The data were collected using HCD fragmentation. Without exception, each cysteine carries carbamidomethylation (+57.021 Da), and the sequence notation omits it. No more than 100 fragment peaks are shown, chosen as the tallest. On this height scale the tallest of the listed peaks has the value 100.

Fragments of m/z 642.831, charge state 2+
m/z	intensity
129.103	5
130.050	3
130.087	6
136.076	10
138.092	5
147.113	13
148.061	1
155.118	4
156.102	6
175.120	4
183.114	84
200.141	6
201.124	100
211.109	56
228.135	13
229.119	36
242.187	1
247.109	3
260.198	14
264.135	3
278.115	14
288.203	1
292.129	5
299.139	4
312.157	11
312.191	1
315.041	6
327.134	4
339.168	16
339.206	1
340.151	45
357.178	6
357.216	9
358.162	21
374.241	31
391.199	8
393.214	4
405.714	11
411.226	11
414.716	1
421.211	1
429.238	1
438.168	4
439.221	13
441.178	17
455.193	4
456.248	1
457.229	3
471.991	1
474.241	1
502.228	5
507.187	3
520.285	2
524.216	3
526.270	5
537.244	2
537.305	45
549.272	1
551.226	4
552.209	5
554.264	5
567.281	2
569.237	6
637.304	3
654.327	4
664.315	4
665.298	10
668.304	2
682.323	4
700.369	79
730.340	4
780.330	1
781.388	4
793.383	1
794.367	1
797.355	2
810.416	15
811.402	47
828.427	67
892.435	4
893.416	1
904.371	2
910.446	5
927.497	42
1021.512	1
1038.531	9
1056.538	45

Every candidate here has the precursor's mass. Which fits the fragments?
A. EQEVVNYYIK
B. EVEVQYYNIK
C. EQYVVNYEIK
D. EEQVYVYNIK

Best fit: B
Matches among the b and y ions: 3 for A, 12 for B, 2 for C and 4 for D.

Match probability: 99%
Peak identities:
129.103  y1-H2O
130.087  y1-NH3
136.076  immonium Y
147.113  y1
200.141  internal-VQ-CO
201.124  a2
211.109  b2-H2O
228.135  internal-VQ
229.119  b2
242.187  y2-H2O
260.198  y2
264.135  internal-QY-CO
278.115  internal-YN
292.129  internal-QY
299.139  internal-YY-CO
327.134  internal-YY
339.168  internal-EVQ-H2O
340.151  b3-H2O
357.178  internal-EVQ
357.216  y3-NH3
358.162  b3
374.241  y3
391.199  internal-VQY
414.716  y6++
429.238  a4
439.221  b4-H2O
441.178  internal-YYN
455.193  internal-QYY
456.248  internal-VEVQ
457.229  b4
537.305  y4
554.264  internal-VQYY
567.281  b5-H2O
569.237  internal-QYYN
700.369  y5
730.340  b6-H2O
811.402  y6-NH3
828.427  y6
927.497  y7
1038.531  y8-H2O
1056.538  y8